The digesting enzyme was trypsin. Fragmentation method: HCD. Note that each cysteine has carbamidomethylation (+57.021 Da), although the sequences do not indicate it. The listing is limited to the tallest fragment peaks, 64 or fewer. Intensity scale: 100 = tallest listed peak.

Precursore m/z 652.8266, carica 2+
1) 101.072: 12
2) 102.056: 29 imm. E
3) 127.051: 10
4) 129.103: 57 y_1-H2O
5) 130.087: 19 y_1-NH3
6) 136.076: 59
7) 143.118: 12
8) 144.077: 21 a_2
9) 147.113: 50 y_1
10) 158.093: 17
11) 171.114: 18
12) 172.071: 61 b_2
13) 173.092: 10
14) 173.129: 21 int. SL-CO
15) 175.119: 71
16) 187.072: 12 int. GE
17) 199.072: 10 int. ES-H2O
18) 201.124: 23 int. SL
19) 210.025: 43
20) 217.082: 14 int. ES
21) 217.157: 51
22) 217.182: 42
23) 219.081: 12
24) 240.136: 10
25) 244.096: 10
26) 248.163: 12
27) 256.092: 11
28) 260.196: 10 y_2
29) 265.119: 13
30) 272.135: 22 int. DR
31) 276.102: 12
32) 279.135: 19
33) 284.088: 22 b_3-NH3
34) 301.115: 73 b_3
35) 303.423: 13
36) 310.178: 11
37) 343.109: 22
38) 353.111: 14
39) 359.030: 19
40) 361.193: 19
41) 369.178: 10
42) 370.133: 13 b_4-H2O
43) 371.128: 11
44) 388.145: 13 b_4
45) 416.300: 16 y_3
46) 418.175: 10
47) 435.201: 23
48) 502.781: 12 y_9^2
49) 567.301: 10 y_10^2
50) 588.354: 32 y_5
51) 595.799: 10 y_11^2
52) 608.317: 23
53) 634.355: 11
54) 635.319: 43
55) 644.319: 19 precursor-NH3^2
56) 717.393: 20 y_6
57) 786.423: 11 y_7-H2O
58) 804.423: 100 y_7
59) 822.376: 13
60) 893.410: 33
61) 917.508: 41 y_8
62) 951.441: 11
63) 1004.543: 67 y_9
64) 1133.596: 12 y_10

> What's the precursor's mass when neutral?
1303.639 Da, which is the difference m/z − 1.00728 multiplied by 2.

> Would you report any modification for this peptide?
No, none.

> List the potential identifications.
1) NGESLSEGDRLK [99%]

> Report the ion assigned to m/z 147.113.
m/z 147.113: y_1, the last residue (K), charge 1+.

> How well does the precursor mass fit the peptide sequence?
The error is +1.4 ppm, given a calculated m/z of 652.8257.

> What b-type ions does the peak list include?
b2, b3 and b4.